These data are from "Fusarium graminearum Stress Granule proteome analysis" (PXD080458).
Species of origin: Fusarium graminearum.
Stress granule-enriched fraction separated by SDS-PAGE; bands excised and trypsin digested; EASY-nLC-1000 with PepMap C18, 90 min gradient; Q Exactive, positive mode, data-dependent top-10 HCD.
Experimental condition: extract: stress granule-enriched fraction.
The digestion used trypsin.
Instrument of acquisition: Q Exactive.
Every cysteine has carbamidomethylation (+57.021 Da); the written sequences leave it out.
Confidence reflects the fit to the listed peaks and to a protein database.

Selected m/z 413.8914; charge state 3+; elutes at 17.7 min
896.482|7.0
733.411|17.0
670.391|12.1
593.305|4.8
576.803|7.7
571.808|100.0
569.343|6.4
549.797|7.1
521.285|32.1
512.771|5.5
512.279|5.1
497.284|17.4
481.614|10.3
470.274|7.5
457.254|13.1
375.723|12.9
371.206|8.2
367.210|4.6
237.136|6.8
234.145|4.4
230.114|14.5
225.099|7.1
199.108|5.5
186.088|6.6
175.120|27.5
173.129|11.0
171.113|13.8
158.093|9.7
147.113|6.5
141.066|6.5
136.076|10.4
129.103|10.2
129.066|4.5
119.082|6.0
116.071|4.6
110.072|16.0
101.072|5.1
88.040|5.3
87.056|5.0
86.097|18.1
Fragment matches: y1 at 175.120, y4 at 497.284, y6^2 at 375.723, y7^2 at 457.254, y8^2 at 521.285, y9^2 at 571.808, b2 at 199.108, y1-NH3 at 158.093, y6-NH3 at 733.411, y6-NH3^2 at 367.210, y7-NH3 at 896.482, y8-NH3^2 at 512.771, a2 at 171.113, internal-TQ at 230.114, immonium Q at 101.072, immonium Y at 136.076
Peptide matches:
- PTQYPRPPQR: 0.99
Molecular formula: C55H86N18O15
Matched intensity: 61%
Species: Gibberella zeae
Observed mass: 1238.652 Da